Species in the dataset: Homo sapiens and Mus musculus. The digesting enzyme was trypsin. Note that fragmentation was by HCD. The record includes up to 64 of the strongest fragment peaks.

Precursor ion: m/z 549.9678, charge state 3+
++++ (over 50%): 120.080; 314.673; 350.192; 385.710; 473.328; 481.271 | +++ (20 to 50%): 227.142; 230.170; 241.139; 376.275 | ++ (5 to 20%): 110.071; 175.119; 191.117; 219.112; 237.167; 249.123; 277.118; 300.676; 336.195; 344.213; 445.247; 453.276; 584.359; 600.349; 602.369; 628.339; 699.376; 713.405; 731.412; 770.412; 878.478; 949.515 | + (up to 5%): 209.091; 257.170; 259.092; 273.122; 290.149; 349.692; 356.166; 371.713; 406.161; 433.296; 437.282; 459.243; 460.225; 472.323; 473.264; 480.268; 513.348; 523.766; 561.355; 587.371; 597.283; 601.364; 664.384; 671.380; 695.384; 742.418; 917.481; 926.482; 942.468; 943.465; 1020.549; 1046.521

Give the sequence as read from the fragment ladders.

In neutral form, the 3+ precursor at m/z 549.9678 has a mass of 1646.882 Da.

y ladder from the C-terminus, baseline water + proton = 19.018:
y1 376.275: +357.257 = K(+229.16)
y2 473.328: +97.053 = P
y3 602.369: +129.041 = E
y4 731.412: +129.043 = E
y5 878.478: +147.066 = F
y6 949.515: +71.037 = A
y7 1020.549: +71.034 = A
Mass difference, last y ion to MH+: 627.34 = a gap, left open

b ladder from the N-terminus, baseline proton = 1.007:
b ion 344.213: +343.206 = a mass that would fit N, or G + G, after taking off the terminal +229.16
b ion 481.271: +137.058 = H
b ion 628.339: +147.068 = F
b ion 699.376: +71.037 = A
b ion 770.412: +71.036 = A
b ion 917.481: +147.069 = F
b ion 1046.521: +129.040 = E
What is left from the last b ion to MH+ less water: 583.36 = a gap, left open

Together the steps give [343.206 Da]HFAAFEEPK[+229.1629], with each open stretch written as its mass.

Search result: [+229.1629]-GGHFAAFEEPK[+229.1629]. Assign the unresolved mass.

343.206: [+229.1629]-GG, 343.206 by calculation
Its calculated mass is 1646.882 Da, and the precursor gives 1646.882.

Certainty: very strong, 99%
Labelled peaks:
y1	376.28
y2	473.33
y2++	237.17
y3	602.37
y4	731.41
y5	878.48
y6	949.52
y7	1020.55
b2	344.21
b3	481.27
b3++	241.14
b4	628.34
b4++	314.67
b5	699.38
b5++	350.19
b6	770.41
b6++	385.71
b7	917.48
b7++	459.24
b8	1046.52
b8++	523.77
y3-H2O	584.36
y4-H2O	713.41
a3	453.28
a5	671.38
a6	742.42
int FA-CO	191.12
int FA	219.11
int FE-CO	249.12
int EE	259.09
int FE	277.12
int FAA	290.15
int FEE	406.16
Imm-H	110.07
Imm-F	120.08
tag ion	230.17